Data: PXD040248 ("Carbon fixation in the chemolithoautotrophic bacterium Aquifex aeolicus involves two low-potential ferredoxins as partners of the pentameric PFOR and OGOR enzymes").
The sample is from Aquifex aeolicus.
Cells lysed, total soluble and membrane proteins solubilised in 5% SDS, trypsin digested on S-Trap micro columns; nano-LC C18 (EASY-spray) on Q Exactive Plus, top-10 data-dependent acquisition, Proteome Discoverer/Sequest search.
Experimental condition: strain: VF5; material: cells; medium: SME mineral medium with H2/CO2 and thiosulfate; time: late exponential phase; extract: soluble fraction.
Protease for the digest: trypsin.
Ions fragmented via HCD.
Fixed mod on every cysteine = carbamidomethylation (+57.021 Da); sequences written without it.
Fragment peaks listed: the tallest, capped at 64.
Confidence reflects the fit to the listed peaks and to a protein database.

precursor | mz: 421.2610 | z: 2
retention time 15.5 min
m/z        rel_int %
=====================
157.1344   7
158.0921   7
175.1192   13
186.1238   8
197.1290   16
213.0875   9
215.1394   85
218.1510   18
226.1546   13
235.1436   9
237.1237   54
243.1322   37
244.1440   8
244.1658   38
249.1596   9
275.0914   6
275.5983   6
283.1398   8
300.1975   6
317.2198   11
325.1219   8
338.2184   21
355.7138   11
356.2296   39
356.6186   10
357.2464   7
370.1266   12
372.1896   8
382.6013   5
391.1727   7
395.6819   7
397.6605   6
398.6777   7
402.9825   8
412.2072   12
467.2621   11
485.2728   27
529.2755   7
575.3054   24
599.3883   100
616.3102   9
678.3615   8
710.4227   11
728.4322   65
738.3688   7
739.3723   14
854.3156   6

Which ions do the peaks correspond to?
244.17	y2 +PK
357.25	y3 +L
599.39	y6 +GGK
300.20	y6++
728.43	y7 +E
243.13	b2 +LE
485.27	b5 +GGK
226.15	y2-H2O
710.42	y7-H2O
355.71	y7-H2O++
467.26	b5-H2O
215.14	a2
186.12	internal GK
356.23	internal GGKL
372.19	internal EGGK

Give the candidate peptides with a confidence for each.
LEGGKLPK
ID confidence: probable, 90%
Also possible: n/a

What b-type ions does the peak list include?
b2 and b5.

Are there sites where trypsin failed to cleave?
1, on the C-terminal side of K5.